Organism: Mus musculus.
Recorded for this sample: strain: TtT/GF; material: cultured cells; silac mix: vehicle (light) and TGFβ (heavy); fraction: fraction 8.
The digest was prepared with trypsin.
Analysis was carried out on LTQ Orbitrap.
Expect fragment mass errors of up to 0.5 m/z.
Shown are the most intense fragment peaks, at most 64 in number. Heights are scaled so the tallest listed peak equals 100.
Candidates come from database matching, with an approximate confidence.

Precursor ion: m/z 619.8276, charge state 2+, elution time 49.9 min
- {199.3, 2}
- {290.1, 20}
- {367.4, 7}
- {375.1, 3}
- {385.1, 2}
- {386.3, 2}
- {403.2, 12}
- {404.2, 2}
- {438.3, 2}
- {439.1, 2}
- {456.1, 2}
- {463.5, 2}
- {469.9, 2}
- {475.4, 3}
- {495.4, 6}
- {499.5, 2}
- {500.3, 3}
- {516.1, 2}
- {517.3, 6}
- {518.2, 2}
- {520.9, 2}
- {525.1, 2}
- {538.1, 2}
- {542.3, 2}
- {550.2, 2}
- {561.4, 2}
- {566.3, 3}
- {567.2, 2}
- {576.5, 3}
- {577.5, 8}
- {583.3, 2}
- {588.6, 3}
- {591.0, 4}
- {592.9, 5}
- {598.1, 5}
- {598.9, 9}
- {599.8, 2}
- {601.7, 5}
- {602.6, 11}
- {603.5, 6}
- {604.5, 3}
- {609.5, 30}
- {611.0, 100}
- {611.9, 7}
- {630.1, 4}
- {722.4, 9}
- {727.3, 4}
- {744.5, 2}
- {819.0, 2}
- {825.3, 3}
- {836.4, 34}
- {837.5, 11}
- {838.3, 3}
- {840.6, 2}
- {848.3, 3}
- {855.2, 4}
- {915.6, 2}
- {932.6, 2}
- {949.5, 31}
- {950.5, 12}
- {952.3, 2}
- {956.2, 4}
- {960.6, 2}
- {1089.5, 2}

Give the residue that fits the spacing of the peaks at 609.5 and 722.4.
The peaks are 112.9 apart, matching leucine or isoleucine (L/I) with residue mass 113.1.

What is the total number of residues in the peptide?
Length: 11 residues.

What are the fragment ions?
367.4: y3+
438.3: y4+
495.4: y5+
609.5: y6+
722.4: y7+
836.4: y8+
949.5: y9+
475.4: y9++
290.1: b2+
403.2: b3+
517.3: b4+
630.1: b5+
932.6: y9-NH3+
385.1: b3-H2O+
500.3: b4-NH3+
727.3: b6-NH3+
375.1: a3+
611.0: prec-H2O++
404.2: b3+ isotope
518.2: b4+ isotope
837.5: y8+ isotope
950.5: y9+ isotope

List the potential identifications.
1) C(cam)EININGATLK(+6) 0.99

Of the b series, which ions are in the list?
b2, b3, b4 and b5.

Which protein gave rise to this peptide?
Fibrillin-1 (Fbn1, Q61554), residues 864 to 874.